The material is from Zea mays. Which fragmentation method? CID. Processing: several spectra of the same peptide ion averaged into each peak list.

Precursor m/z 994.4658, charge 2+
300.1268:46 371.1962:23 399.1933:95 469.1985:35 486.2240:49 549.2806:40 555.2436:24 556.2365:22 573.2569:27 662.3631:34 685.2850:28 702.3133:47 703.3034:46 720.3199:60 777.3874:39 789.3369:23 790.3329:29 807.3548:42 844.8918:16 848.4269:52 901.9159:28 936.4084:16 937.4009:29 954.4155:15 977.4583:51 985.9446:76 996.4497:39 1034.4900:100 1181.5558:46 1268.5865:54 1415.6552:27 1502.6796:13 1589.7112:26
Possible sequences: {"NANVSSFSFGEADIDSTVK": "99%"}
Modifications: none
Intensity explained: 95%
Residues whose order the peaks leave open: N1-A2, D15-K19
Peak labels:
y5: 549.2806
y6: 662.3631
y7: 777.3874
y8: 848.4269
y9: 977.4583
y10: 1034.4900
y11: 1181.5558
y12: 1268.5865
y13: 1415.6552
y14: 1502.6796
y15: 1589.7112
y16++: 844.8918
y17++: 901.9159
b3: 300.1268
b4: 399.1933
b5: 486.2240
b6: 573.2569
b7: 720.3199
b8: 807.3548
b9: 954.4155
b5-NH3: 469.1985
b6-H2O: 555.2436
b6-NH3: 556.2365
b7-H2O: 702.3133
b7-NH3: 703.3034
b8-H2O: 789.3369
b8-NH3: 790.3329
b9-H2O: 936.4084
b9-NH3: 937.4009
a4: 371.1962
p-NH3++: 985.9446